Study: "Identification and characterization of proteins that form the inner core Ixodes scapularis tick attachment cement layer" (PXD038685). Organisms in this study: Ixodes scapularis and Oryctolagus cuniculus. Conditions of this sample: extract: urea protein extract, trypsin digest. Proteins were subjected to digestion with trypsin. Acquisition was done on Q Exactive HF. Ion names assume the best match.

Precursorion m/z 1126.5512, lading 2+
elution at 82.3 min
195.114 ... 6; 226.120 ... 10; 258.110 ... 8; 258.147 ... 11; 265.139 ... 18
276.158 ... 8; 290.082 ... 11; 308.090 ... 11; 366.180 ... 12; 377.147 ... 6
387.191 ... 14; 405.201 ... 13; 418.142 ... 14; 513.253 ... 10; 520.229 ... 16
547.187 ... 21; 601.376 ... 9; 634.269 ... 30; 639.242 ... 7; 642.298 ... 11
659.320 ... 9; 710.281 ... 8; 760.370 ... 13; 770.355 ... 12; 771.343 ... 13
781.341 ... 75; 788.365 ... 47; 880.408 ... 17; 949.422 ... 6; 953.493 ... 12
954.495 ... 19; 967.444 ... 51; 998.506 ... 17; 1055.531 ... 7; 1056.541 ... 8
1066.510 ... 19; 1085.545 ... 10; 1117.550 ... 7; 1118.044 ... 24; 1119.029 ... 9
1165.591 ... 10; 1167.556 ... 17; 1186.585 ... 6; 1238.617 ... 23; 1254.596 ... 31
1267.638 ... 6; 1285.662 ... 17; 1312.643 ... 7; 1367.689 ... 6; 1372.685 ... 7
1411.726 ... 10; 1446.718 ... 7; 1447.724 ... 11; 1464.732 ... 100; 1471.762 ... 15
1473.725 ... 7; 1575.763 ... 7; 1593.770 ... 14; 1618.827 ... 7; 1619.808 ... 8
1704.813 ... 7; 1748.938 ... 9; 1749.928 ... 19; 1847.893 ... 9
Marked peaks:
mz,ion
276.16,y2
405.20,y3
520.23,y4
634.27,y5
781.34,y6
880.41,y7
967.44,y8
1066.51,y9
1167.56,y10
1254.60,y11
1367.69,y12
1464.73,y13
1593.77,y14
659.32,b5
788.37,b6
998.51,b8
1085.55,b9
1186.59,b10
1285.66,b11
1372.69,b12
1471.76,b13
1618.83,b14
1847.89,b16
258.15,y2-H2O
387.19,y3-H2O
949.42,y8-H2O
1446.72,y13-H2O
1447.72,y13-NH3
1575.76,y14-H2O
1704.81,y15-NH3
513.25,b4-H2O
642.30,b5-NH3
770.36,b6-H2O
771.34,b6-NH3
1267.64,b11-H2O
760.37,a6
1117.55,parent-H2O++
1118.04,parent-NH3++
258.11,EQ internal
290.08,C[Carbamidomethyl]E internal
377.15,FND internal
418.14,C[Carbamidomethyl]EQ internal
547.19,C[Carbamidomethyl]EQE internal
Peptide: KLC[Carbamidomethyl]EQEPLSTVSVFNDEEK, probability 0.99
Modified residues: carbamidomethylation on C3; Formula: C96H154N24O36S; Theoretical neutral mass: 2251.0678 Da; Intensity explained: 77%; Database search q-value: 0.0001